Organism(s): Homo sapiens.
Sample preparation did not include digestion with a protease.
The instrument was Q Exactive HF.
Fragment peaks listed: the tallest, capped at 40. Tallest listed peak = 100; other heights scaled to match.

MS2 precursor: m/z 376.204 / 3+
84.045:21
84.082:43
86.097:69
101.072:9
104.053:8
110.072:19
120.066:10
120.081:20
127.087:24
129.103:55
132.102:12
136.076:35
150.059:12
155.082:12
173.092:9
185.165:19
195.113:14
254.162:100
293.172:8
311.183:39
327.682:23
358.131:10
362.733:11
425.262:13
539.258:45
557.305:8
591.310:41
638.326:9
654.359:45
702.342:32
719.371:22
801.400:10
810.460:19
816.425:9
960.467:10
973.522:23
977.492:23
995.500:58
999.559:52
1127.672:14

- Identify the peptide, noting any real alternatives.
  {"RPGPQTRSDL": "near certain, 99%"}

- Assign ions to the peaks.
  254.162	b2
86.097	immonium L/I
995.500	b9
591.310	y5
311.183	b3
702.342	y6-NH3
127.087	internal-PG-CO
977.492	b9-H2O
719.371	y6
84.045	immonium Q-NH3
132.102	y1
155.082	internal-PG
101.072	immonium Q
816.425	y7
293.172	b3-H2O

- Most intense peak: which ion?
  Identity of m/z 254.162: b2 - the first 2 residues (RP), charge 1+.